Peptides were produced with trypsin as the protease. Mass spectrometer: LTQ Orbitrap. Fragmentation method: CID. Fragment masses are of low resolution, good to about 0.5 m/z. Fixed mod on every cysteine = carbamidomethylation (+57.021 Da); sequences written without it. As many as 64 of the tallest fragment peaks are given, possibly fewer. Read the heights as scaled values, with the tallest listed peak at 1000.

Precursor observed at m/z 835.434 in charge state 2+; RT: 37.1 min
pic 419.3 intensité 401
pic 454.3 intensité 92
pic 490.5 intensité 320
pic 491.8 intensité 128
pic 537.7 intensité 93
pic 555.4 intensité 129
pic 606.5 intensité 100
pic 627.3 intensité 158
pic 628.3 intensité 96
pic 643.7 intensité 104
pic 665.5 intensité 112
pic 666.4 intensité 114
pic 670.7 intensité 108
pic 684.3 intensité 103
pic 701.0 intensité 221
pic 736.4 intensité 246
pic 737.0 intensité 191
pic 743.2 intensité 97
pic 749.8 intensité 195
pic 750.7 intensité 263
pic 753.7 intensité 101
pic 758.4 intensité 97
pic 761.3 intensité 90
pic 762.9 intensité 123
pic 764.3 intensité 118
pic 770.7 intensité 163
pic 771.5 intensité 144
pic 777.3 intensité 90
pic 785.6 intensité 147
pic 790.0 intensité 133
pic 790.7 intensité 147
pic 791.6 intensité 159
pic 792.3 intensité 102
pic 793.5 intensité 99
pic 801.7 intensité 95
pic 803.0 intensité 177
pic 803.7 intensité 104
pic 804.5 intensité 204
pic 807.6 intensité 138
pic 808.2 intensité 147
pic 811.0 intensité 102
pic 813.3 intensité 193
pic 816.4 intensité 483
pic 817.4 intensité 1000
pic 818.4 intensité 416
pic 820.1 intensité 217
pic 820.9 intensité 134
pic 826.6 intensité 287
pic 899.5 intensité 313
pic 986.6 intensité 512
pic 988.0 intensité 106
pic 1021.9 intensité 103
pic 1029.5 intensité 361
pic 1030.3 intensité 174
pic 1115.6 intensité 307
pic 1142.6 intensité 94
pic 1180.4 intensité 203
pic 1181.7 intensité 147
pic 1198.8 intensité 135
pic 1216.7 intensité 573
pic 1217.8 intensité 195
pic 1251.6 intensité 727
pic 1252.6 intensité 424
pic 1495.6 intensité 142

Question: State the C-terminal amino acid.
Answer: R, arginine.

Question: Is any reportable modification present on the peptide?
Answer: None to report.

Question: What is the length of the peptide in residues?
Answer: The peptide has 16 residues.

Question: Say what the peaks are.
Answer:
- 419.3: y3+
- 454.3: b5+
- 490.5: y4+
- 555.4: b6+
- 627.3: y5+
- 665.5: y12++
- 684.3: b7+
- 701.0: y13++
- 736.4: y14++
- 826.6: parent-H2O++
- 899.5: y8+
- 986.6: y9+
- 1115.6: y10+
- 1216.7: y11+
- 1217.8: y11+ 13C
- 1251.6: b13+
- 1252.6: b13+ 13C

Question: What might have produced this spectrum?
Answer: VVAALTESGSQHAPFR
Certainty: 99%